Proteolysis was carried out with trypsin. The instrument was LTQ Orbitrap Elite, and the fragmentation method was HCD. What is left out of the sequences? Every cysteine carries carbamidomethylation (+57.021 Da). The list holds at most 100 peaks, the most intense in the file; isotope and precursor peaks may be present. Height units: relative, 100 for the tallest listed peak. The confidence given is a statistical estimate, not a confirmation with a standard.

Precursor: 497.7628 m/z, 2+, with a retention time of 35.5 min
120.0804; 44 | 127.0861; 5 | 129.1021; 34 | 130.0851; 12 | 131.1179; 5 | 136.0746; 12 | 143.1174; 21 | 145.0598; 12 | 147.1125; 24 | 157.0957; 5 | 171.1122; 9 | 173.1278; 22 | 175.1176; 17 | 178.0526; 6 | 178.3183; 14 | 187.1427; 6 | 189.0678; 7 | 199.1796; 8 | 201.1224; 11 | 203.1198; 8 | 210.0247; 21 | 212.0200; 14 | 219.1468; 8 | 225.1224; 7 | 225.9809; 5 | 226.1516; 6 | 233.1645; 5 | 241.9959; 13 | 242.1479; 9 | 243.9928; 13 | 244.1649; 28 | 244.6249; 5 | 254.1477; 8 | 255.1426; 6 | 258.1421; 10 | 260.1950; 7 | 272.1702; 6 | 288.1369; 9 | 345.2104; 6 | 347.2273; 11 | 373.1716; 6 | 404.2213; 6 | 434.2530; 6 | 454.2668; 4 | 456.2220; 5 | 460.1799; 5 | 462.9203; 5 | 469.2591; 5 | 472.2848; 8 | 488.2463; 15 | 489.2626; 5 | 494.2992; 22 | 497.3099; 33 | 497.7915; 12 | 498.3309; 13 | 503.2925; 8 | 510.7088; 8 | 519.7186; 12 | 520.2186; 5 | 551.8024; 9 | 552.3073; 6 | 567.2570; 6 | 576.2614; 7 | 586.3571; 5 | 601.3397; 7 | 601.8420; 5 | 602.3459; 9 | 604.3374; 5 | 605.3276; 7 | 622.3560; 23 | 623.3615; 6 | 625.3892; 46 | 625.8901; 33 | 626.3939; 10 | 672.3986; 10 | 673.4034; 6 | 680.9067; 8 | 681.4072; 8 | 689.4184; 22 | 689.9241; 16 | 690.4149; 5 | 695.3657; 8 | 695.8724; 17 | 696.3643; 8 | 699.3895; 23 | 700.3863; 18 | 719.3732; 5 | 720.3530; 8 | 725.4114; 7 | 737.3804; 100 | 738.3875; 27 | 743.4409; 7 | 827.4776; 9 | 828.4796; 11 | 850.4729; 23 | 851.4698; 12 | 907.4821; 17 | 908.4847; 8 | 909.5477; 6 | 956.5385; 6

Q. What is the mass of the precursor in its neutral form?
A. 993.511 Da, found by subtracting 1.00728 from the m/z and multiplying the difference by 2.

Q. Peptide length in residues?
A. Number of residues: 9.

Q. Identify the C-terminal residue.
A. Lysine (K)

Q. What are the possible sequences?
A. SGLDQFSIK - confident

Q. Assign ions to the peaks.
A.
* 120.0804 = imm. F
* 129.1021 = y1-H2O
* 130.0851 = y1-NH3
* 145.0598 = b2
* 147.1125 = y1
* 258.1421 = b3
* 260.1950 = y2
* 347.2273 = y3
* 373.1716 = b4
* 494.2992 = y4
* 604.3374 = y5-H2O
* 605.3276 = y5-NH3
* 622.3560 = y5
* 623.3615 = y5 13C
* 719.3732 = y6-H2O
* 720.3530 = y6-NH3
* 737.3804 = y6
* 738.3875 = y6 13C
* 850.4729 = y7
* 851.4698 = y7 13C
* 907.4821 = y8
* 908.4847 = y8 13C

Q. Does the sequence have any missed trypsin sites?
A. There are none.

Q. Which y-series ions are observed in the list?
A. y1, y2, y3, y4, y5, y6, y7 and y8.

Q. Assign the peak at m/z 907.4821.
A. The ion y8 gives the peak at m/z 907.4821; it corresponds to the last 8 residues (GLDQFSIK), charge 1+.